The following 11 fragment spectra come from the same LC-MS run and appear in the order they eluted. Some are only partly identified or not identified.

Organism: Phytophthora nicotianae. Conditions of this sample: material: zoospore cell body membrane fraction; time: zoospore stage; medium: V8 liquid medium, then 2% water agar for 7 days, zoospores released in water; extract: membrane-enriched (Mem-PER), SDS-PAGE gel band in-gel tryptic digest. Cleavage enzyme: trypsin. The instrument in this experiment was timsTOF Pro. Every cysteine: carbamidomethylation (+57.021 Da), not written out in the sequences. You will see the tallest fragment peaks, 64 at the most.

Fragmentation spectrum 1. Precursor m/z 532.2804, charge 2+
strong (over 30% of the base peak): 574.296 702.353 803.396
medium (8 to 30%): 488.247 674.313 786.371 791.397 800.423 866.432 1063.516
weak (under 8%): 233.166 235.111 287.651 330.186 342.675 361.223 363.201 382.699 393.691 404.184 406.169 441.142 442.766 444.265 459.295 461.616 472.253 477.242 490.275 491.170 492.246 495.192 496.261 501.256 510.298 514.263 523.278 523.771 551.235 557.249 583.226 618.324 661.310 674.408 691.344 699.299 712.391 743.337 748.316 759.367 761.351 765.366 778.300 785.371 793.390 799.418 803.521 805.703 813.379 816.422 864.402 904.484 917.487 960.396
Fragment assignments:
mz,ion
363.201,y3 +STR
477.242,y5 +GG
574.296,y6 +P
287.651,y6++
702.353,y7 +Q
803.396,y8 +T
342.675,y7-H2O++
786.371,y8-NH3
393.691,y8-NH3++
472.253,b4-H2O
233.166,a2
523.278,prec-H2O++
523.771,prec-NH3++
Peptide matches:
- FITQPGGSTR [95%]

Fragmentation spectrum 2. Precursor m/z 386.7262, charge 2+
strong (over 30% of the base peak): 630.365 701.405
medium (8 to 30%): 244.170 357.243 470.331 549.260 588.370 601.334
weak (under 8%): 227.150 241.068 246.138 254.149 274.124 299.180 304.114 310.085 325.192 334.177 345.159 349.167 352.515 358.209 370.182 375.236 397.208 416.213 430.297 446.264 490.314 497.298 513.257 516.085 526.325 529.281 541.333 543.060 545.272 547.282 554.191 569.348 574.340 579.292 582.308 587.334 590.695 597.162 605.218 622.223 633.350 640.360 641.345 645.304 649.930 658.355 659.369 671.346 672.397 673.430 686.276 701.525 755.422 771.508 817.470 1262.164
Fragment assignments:
mz,ion
244.170,y2 +PK
357.243,y3 +L
470.331,y4 +L
630.365,y5 +C
701.405,y6 +A
529.281,b5
274.124,internal CL
345.159,internal ACL
Peptide matches:
- AACLLPK [75%]

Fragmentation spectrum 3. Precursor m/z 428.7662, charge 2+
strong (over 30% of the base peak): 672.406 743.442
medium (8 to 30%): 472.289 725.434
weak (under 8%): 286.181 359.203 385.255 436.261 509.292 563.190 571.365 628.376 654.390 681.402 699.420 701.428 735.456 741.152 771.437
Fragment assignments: none made
Peptide matches: no peptide assigned

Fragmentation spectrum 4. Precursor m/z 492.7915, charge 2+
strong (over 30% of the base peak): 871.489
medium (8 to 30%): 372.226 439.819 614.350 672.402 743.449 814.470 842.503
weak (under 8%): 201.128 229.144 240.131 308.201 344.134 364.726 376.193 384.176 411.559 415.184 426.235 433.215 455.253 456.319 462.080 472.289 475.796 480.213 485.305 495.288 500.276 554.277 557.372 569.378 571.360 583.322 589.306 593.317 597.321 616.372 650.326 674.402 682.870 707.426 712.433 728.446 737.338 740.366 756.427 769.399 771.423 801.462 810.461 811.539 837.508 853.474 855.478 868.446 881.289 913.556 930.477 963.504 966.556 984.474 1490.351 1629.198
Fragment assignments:
mz,ion
372.226,y3 +PQK
485.305,y4 +L
614.350,y5 +E
814.470,y7 +SI
871.489,y8 +G
500.276,b5
597.321,y5-NH3
853.474,y8-H2O
240.131,b3-H2O
Peptide matches:
- IGSIELPQK [85%]

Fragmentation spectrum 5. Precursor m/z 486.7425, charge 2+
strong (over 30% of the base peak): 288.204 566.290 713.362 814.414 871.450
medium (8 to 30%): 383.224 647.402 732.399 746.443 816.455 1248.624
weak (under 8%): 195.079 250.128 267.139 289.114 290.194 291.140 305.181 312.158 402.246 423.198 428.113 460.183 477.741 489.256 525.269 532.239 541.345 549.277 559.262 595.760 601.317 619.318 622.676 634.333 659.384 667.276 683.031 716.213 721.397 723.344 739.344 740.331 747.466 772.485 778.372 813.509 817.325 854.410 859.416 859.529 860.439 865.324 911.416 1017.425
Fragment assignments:
mz,ion
288.204,y2 +LR
566.290,y4 +YD
713.362,y5 +F
814.414,y6 +T
549.277,y4-NH3
854.410,y7-NH3
667.276,b6-H2O
477.741,prec-H2O++
Peptide matches:
- TGTFYDLR [80%]

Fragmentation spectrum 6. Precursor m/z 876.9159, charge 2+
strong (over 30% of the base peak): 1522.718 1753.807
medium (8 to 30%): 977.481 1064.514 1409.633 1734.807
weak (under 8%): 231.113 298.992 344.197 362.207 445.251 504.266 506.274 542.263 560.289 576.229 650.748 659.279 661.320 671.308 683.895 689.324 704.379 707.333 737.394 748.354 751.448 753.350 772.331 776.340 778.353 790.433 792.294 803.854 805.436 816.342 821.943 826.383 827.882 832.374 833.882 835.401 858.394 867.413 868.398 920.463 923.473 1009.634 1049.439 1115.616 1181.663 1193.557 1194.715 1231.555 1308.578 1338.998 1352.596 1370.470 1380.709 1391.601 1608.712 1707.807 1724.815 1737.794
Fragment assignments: none made
Peptide matches: not identified

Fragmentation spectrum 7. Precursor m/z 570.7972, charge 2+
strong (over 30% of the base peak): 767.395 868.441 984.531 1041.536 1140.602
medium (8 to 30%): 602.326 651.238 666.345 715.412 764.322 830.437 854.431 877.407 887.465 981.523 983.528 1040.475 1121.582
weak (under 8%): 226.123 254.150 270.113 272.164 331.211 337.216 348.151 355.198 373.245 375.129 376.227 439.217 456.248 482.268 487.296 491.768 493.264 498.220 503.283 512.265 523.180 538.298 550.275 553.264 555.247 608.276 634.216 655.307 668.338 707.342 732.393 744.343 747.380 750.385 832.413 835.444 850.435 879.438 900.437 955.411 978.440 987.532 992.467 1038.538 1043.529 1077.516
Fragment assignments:
mz,ion
331.211,y3 +GVR
487.296,y5 +GV
602.326,y6 +D
715.412,y7 +L
830.437,y8 +D
887.465,y9 +G
1041.536,y11 +GP
254.150,b3 +VGP
512.265,y11-H2O++
1140.602,prec
Peptide matches:
- VGPGDLDGVGVR [75%]

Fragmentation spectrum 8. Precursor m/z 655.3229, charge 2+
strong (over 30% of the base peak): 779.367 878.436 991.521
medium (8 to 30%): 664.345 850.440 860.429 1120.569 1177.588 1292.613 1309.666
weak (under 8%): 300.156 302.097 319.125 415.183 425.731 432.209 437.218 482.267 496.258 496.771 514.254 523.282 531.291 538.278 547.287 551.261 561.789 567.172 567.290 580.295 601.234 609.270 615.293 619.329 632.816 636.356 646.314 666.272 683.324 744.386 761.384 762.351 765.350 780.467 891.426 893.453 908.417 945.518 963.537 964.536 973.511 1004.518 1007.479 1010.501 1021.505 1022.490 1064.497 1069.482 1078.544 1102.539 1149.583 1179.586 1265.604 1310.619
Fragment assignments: none made
Peptide matches: none found

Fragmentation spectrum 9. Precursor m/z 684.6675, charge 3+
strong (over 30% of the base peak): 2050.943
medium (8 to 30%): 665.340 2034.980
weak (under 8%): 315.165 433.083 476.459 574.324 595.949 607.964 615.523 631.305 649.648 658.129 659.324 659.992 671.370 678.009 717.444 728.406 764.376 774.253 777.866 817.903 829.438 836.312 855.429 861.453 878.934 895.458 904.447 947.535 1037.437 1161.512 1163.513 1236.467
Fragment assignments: none made
Peptide matches: unknown

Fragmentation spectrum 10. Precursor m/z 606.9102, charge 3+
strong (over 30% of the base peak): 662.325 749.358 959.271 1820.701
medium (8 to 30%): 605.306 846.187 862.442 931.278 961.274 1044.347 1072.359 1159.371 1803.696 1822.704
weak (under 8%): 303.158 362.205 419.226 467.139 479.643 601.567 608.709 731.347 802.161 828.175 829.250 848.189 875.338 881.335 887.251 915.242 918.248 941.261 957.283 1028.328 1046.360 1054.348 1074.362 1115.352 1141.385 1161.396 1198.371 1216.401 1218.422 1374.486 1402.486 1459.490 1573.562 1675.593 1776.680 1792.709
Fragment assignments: none made
Peptide matches: no peptide assigned

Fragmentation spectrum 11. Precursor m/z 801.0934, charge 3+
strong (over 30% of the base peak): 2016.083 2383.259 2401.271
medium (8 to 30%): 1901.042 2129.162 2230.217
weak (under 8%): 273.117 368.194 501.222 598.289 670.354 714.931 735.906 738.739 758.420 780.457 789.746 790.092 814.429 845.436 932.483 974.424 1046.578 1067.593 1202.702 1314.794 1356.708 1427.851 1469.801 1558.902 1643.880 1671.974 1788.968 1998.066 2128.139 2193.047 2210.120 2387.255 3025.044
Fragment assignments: none made
Peptide matches: no confident match